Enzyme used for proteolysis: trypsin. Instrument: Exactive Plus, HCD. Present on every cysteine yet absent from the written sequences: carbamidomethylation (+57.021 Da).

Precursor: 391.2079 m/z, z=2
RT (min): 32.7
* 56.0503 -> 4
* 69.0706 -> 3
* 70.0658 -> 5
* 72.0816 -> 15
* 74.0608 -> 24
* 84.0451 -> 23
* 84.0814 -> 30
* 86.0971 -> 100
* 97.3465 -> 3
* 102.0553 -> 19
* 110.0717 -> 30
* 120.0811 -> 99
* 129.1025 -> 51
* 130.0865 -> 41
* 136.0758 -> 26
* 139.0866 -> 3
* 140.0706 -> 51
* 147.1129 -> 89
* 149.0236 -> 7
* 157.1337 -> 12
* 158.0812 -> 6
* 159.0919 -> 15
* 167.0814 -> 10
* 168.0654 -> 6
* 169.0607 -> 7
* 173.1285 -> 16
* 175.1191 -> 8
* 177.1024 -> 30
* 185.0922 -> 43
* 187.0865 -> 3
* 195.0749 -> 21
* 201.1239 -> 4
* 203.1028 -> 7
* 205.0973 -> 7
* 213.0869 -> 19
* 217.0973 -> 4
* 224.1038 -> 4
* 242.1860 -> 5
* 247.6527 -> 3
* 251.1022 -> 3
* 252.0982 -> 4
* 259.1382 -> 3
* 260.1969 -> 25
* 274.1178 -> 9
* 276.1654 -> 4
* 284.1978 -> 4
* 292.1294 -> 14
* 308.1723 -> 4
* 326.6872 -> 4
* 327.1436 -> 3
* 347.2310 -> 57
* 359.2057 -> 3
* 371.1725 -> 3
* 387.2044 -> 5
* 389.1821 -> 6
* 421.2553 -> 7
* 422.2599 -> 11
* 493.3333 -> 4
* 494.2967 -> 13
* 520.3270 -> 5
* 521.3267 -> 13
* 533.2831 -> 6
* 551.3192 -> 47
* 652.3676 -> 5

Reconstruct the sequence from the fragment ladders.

A precursor at m/z 391.2079 with charge 2+ means a neutral mass of 780.401 Da.

y series | from C-terminus | start H2O + H+ (19.018):
y1 147.1129: +128.0951 = K
y2 260.1969: +113.0840 = L/I
y3 347.2310: +87.0341 = S
y4 494.2967: +147.0657 = F
y5 551.3192: +57.0225 = G
y6 652.3676: +101.0484 = T
From: last y ion; to: whole peptide (MH+); difference: 129.04 = E

Result: ETGFSLK, 780.402 Da (calculated). The masses do not tell L from I, so that choice is not read from the ladders.

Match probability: 0.99
What each peak is:
* 74.0608 = imm. T
* 84.0451 = imm. E-H2O
* 84.0814 = imm. K-NH3
* 86.0971 = imm. L/I
* 102.0553 = a1
* 120.0811 = imm. F
* 129.1025 = y1-H2O
* 130.0865 = y1-NH3
* 147.1129 = y1
* 173.1285 = internal SL-CO
* 177.1024 = internal GF-CO
* 201.1239 = internal SL
* 203.1028 = a2
* 205.0973 = internal GF
* 213.0869 = b2-H2O
* 242.1860 = y2-H2O
* 247.6527 = y4++
* 260.1969 = y2
* 274.1178 = internal GFS-H2O
* 276.1654 = y5++
* 292.1294 = internal GFS
* 326.6872 = y6++
* 347.2310 = y3
* 494.2967 = y4
* 551.3192 = y5
* 652.3676 = y6